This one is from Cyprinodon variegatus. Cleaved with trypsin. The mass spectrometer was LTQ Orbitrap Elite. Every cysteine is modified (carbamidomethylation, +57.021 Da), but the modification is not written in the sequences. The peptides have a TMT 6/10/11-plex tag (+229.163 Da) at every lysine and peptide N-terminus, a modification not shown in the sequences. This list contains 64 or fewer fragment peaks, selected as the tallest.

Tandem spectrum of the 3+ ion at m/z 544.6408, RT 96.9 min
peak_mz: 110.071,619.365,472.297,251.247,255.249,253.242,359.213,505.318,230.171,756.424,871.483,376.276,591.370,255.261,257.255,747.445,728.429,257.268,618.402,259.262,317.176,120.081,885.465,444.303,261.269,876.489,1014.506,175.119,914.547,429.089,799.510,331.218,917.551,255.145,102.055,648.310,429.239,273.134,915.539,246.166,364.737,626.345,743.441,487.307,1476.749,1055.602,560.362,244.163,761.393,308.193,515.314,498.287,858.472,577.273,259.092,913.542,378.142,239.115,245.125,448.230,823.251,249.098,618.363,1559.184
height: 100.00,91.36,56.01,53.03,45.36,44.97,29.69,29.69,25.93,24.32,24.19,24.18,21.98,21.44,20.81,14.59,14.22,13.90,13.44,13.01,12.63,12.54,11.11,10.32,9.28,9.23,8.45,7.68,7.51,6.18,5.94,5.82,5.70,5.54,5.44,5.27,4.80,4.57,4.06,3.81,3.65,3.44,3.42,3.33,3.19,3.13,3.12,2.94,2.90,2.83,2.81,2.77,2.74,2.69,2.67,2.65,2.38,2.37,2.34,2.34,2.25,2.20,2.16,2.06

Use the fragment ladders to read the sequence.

In neutral form, the 3+ precursor at m/z 544.6408 has a mass of 1630.901 Da.

For the y series, read from the C-terminus and start from water plus a proton (19.018):
y1 376.276: +357.258 = K(+229.16)
y2 505.318: +129.042 = E
y3 618.402: +113.084 = L/I
y4 747.445: +129.043 = E
y5 876.489: +129.044 = E
From the end of the y ladder to the whole peptide (MH+): 755.42 = residues not identified by this step

The b series is read from the N-terminus and starts from a proton (1.007):
b1 359.213: +358.206 = E with the terminal +229.16
b2 472.297: +113.084 = L/I
b3 619.365: +147.068 = F
b4 756.424: +137.059 = H
b5 885.465: +129.041 = E
b6 1014.506: +129.041 = E
MH+ - H2O - last b ion: 599.39 = residues not identified by this step

The matching sequence is ELFHEEIEK, which has a calculated mass of 1630.897 Da. Caveat: nothing in these steps tells L from I.

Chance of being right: 99%
Annotated peaks: imm H 110.071 | b3 619.365 | b2 472.297 | b1 359.213 | y2 505.318 | whole tag 230.171 | b4 756.424 | y1 376.276 | a3 591.370 | y4 747.445 | a4 728.429 | y3 618.402 | imm F 120.081 | b5 885.465 | a2 444.303 | y5 876.489 | b6 1014.506 | a1 331.218 | imm E 102.055 | y2-18 487.307 | y5-18 858.472 | internal EE 259.092